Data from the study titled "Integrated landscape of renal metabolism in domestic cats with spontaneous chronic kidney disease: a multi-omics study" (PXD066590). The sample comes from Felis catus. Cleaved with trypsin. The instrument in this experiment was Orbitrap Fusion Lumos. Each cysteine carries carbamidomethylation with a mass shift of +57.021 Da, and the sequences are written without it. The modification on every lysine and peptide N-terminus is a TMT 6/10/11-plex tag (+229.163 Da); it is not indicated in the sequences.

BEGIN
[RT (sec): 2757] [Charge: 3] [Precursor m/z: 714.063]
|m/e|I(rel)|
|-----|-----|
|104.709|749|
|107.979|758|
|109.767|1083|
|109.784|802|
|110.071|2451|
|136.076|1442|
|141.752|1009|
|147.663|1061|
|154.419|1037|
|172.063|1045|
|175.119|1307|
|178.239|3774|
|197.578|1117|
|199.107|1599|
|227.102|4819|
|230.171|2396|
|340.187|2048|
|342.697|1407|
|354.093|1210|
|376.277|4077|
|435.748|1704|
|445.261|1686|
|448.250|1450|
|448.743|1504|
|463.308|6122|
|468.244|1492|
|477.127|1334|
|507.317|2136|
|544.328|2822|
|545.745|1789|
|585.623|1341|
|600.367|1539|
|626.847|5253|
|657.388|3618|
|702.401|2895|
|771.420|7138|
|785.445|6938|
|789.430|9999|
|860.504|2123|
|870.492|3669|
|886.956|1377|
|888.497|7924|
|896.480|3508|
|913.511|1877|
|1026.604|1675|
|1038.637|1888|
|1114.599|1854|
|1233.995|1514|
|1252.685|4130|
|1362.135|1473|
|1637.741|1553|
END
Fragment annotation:
m/z 110.07: imm. H
m/z 199.11: int. PE-28
m/z 227.10: int. PE
m/z 230.17: cleaved tag
m/z 340.19: int. PEL
m/z 376.28: y_1
m/z 445.26: b_3
m/z 448.25: y_7-18(2+)
m/z 448.74: y_7-17(2+)
m/z 463.31: y_2
m/z 468.24: int. PELQ
m/z 544.33: b_4
m/z 600.37: y_3
m/z 626.85: y_10(2+)
m/z 657.39: y_4
m/z 702.40: b_6
m/z 771.42: b_7-18
m/z 785.45: y_6
m/z 789.43: b_7
m/z 860.50: a_8
m/z 870.49: b_8-18
m/z 888.50: b_8
m/z 896.48: y_7-17
m/z 913.51: y_7
m/z 1114.60: b_10
m/z 1252.69: y_10
Peptide: AGSVSASVPELQGAGHSK (confident, 99%)
Mods: only the fixed ones
Elemental formula: C86[13C]8H156N24[15N]2O30
Matched intensity: 73%
Protein: AHNAK nucleoprotein (AHNAK, A0ABI8ARF9)
Location: 151-168
Measured neutral mass: 2139.167 Da